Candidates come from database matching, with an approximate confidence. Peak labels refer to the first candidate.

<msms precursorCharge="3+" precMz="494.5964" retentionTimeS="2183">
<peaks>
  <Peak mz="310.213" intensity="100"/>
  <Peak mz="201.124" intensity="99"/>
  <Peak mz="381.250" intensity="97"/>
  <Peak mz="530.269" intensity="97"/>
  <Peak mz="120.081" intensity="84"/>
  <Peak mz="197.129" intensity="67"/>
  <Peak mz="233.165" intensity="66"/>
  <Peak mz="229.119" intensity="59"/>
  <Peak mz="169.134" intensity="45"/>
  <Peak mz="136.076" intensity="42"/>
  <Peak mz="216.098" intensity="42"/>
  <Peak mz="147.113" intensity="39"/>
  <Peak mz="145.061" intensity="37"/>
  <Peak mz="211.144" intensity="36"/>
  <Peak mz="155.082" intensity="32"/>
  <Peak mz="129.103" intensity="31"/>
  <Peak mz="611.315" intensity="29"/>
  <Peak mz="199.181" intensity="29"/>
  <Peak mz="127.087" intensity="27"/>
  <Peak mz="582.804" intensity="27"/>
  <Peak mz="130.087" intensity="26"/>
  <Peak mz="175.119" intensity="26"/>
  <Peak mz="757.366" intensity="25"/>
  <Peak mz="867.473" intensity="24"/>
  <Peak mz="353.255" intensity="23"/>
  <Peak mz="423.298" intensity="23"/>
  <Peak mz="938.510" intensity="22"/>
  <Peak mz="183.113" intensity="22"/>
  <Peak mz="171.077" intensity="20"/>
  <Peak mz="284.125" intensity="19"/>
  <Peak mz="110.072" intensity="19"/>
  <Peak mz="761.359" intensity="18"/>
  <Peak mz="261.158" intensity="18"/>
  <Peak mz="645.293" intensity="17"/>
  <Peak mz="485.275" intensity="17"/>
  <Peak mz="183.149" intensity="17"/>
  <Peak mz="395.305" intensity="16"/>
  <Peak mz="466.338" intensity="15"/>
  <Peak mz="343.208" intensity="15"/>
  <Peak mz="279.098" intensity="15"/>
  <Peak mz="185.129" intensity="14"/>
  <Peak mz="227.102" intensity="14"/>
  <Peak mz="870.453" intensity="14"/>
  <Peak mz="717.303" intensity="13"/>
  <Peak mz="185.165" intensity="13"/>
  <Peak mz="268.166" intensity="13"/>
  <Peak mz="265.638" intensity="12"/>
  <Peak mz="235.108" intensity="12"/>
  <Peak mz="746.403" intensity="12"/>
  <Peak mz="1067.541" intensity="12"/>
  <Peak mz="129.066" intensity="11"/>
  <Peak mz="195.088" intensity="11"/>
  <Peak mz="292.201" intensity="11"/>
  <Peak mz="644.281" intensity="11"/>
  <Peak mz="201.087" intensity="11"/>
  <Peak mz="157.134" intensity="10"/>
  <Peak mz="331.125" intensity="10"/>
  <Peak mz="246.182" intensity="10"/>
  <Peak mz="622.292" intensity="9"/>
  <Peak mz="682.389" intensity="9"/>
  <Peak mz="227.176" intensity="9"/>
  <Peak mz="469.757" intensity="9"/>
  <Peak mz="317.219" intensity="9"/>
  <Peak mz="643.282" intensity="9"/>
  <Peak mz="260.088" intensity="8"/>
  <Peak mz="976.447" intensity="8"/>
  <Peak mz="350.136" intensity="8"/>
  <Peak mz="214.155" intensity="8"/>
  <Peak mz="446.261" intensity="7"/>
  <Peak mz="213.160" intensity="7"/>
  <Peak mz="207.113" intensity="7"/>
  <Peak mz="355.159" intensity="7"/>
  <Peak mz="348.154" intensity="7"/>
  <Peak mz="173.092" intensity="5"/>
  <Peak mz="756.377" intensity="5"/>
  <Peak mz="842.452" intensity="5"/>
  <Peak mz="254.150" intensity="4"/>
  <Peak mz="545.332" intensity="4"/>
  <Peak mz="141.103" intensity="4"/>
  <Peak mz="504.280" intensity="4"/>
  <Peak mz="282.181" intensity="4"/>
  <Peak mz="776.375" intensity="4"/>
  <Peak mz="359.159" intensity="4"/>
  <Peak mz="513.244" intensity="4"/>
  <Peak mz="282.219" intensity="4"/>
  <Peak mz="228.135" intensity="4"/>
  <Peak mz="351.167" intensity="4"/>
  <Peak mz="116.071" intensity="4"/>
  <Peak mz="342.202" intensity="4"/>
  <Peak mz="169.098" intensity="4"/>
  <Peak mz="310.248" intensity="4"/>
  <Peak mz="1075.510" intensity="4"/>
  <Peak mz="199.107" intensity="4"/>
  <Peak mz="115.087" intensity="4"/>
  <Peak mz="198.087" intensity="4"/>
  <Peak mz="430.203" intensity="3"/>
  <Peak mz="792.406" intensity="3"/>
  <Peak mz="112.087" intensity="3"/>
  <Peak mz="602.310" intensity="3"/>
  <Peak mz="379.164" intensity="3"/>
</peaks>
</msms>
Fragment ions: y_1+ 147.113, y_2+ 246.182, y_3+ 317.219, y_4+ 446.261, y_5+ 545.332, y_6+ 682.389, y_8+ 867.473, y_9+ 938.510, y_9++ 469.757, y_10+ 1067.541, y_11++ 582.804, y_12++ 611.315, b_2+ 261.158, y_1-H2O+ 129.103, y_1-NH3+ 130.087, y_12-H2O++ 602.310, a_2+ 233.165, int(GPE) 284.125, int(GPEA) 355.159, H immonium 110.072, F immonium 120.081
Rank 1: IFGPEAGQHVEAVK
Chance of being right: 99%
Error: -0.0 ppm | Explained intensity: 25% | Bond coverage: 11 of 13 | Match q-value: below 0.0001 | Protein's organism: Paracoccus denitrificans | Observed mass: 1480.767 Da | Order not fixed by the main ion series: I1-F2, G7-Q8

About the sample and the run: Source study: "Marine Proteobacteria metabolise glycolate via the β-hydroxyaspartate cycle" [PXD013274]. The sample is from Paracoccus denitrificans PD1222. The study asks how marine Proteobacteria assimilate glyoxylate derived from glycolate, and proposes the β-hydroxyaspartate cycle. The proteome of Paracoccus denitrificans grown on glycolate was compared with growth on succinate, with four replicate cultures per carbon source. The sample: strain: PD1222; material: cells; time: mid-exponential phase; extract: SDS lysate, tryptic peptides (SP3). Proteolysis was carried out with trypsin. The instrument was Q Exactive.